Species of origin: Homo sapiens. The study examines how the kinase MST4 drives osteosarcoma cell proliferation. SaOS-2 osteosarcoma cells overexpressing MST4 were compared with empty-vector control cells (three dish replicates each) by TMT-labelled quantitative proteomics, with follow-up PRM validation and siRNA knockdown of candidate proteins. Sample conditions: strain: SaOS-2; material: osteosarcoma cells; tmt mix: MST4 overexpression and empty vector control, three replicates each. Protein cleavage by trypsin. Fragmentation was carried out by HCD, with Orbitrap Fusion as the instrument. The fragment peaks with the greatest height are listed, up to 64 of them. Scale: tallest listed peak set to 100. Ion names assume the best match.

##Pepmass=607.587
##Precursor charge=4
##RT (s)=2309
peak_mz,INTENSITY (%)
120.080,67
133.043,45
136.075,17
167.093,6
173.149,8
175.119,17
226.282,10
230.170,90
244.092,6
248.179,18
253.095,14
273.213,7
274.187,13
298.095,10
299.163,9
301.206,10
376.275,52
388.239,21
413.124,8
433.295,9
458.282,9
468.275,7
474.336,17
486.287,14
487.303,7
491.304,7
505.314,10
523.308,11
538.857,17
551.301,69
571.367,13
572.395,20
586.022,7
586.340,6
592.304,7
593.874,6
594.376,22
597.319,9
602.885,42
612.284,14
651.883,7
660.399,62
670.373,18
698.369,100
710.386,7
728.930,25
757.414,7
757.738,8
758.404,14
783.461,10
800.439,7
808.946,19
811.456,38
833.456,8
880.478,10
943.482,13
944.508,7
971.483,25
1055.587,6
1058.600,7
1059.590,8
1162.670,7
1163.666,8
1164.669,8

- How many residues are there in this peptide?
  14 amino acid residues.

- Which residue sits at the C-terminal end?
  Lysine, i.e. K.

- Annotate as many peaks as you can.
  376.275 y1, 474.336 y4^2, 538.857 y5^2, 602.885 y6^2, 660.399 y7^2, 728.930 y8^2, 486.287 y8^3, 808.946 y9^2, 301.206 b1, 388.239 b2, 551.301 b3, 698.369 b4, 811.456 b5, 971.483 b6, 612.284 b8^2, 593.874 y6-18^2, 594.376 y6-17^2, 651.883 y7-17^2, 273.213 a1, 523.308 a3, 670.373 a4, 783.461 a5, 943.482 a6, 244.092 int DQ, 253.095 int HD, 298.095 int C[Carbamidomethyl]H, 413.124 int C[Carbamidomethyl]HD, 572.395 int TIK[TMT6plex], 120.080 imm. F, 133.043 imm. C(cam), 136.075 imm. Y, 230.170 tag ion

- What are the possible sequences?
  [TMT6plex]-ASYFIC[Carbamidomethyl]HDQETIK[TMT6plex]K[TMT6plex], 99%